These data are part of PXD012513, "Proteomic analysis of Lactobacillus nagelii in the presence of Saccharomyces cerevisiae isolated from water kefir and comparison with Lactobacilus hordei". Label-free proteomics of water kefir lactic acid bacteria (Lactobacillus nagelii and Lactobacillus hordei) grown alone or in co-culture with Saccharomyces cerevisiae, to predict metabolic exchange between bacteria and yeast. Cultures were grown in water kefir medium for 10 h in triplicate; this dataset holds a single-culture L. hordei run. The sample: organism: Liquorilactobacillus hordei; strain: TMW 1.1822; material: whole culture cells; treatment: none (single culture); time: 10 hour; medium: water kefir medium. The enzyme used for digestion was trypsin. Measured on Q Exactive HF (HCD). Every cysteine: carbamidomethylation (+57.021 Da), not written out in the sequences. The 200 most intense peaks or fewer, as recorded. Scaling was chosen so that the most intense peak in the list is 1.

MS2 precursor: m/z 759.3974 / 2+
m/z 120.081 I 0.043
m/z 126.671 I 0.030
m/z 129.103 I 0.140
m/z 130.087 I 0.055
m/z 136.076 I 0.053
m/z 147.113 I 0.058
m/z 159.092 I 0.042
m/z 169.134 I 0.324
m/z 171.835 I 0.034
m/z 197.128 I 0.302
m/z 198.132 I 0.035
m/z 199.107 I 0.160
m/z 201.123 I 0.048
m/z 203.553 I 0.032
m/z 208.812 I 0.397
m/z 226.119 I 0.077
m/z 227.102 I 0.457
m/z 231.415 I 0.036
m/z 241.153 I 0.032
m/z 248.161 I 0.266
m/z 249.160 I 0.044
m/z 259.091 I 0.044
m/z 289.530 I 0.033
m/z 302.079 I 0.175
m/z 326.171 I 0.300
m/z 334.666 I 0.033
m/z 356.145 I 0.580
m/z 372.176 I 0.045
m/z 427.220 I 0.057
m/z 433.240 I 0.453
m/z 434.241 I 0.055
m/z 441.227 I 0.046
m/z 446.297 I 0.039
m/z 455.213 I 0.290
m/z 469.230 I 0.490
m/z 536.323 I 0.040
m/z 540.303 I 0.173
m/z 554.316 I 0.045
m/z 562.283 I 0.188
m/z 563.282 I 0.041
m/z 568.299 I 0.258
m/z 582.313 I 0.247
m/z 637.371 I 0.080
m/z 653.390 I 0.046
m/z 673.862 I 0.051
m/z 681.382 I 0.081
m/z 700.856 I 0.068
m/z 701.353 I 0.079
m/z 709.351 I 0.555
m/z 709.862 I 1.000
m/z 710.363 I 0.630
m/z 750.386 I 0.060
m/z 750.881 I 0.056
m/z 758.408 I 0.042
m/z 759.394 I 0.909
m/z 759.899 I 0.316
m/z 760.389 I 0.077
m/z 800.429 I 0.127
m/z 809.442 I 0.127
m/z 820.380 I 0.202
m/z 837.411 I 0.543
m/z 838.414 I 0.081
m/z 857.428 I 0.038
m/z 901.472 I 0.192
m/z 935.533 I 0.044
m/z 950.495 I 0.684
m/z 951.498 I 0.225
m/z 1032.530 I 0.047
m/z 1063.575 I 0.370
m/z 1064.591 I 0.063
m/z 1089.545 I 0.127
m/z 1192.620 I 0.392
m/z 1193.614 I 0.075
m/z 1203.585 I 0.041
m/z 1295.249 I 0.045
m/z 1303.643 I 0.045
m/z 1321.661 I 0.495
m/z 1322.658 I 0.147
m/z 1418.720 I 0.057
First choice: VPEELLQFEGQTK [0.99]
Molecular formula: C68H108N16O23
Calculated mass: 1516.7773 Da
Intensity explained: 84%
Backbone bonds with an ion: 11 of 12
From protein: DNA topoisomerase 4 subunit B (parE, A0A3Q8CLY7)
Protein positions: 326-338
Neutral mass: 1516.780 Da
Residues whose order the peaks leave open: G10-Q11
Fragment assignments:
- 120.08: imm(F)
- 129.10: y1-H2O
- 130.09: y1-NH3
- 147.11: y1
- 169.13: a2
- 197.13: b2
- 198.13: b2 iso1
- 199.11: internal PE-CO
- 227.10: internal PE
- 248.16: y2
- 259.09: internal EE
- 326.17: b3
- 356.15: internal PEE
- 372.18: internal EEL
- 427.22: a4
- 433.24: y4
- 434.24: y4 iso1
- 455.21: b4
- 469.23: internal PEEL
- 540.30: a5
- 562.28: y5
- 563.28: y5 iso1
- 568.30: b5
- 582.31: internal PEELL
- 653.39: a6
- 681.38: b6
- 700.86: y12-H2O++
- 701.35: y12-NH3++
- 709.35: y6
- 709.86: y12++
- 710.36: y12++ iso1
- 750.39: precursor-H2O++
- 759.39: precursor++
- 759.90: precursor++ iso1
- 809.44: b7
- 820.38: y7-NH3
- 837.41: y7
- 838.41: y7 iso1
- 950.50: y8
- 951.50: y8 iso1
- 1063.58: y9
- 1192.62: y10
- 1193.61: y10 iso1
- 1303.64: y11-H2O
- 1321.66: y11
- 1322.66: y11 iso1
- 1418.72: y12
Further peaks fit a co-eluting peptide: ISNNGMTYTFTLR (2+), giving b2 201.12, y4 536.32, y5 637.37, y6 800.43, y9 1089.55, y10 1203.59